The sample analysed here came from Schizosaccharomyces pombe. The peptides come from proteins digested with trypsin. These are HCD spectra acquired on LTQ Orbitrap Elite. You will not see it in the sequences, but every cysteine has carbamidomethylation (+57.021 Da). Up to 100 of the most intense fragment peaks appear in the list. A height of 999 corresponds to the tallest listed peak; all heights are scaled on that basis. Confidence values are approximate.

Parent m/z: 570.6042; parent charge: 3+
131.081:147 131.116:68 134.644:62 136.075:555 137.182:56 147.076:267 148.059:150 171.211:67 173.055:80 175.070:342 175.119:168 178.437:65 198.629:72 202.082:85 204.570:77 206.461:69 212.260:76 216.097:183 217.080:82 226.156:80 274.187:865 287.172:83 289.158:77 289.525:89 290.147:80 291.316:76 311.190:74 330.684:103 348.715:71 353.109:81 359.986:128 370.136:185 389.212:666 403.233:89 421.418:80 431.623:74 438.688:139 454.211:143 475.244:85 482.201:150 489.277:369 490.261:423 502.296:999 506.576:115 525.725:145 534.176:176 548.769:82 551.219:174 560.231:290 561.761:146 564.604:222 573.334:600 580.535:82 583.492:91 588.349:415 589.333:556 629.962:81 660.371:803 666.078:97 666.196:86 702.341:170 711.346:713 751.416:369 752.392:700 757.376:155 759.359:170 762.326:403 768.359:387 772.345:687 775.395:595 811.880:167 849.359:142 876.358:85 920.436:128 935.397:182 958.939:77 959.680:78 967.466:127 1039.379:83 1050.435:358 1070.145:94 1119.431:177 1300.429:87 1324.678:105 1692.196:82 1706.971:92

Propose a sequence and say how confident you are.
SSNPKEEYDSAIDVR
Estimated confidence: 99%

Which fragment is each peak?
136.075 -> immonium Y, 147.076 -> a2, 175.070 -> b2, 175.119 -> y1, 202.082 -> internal SN, 226.156 -> internal PK, 274.187 -> y2, 287.172 -> y5^2, 330.684 -> y6^2, 389.212 -> y3, 502.296 -> y4, 525.725 -> b9^2, 560.231 -> b10-H2O^2, 564.604 -> precursor-H2O^3, 573.334 -> y5, 660.371 -> y6, 702.341 -> y12-H2O^2, 711.346 -> y12^2, 757.376 -> y7-H2O, 759.359 -> y13-H2O^2, 762.326 -> internal PKEEYD, 768.359 -> b14^2, 772.345 -> b7, 775.395 -> y7, 811.880 -> y14^2, 920.436 -> y8-H2O, 935.397 -> b8, 1050.435 -> b9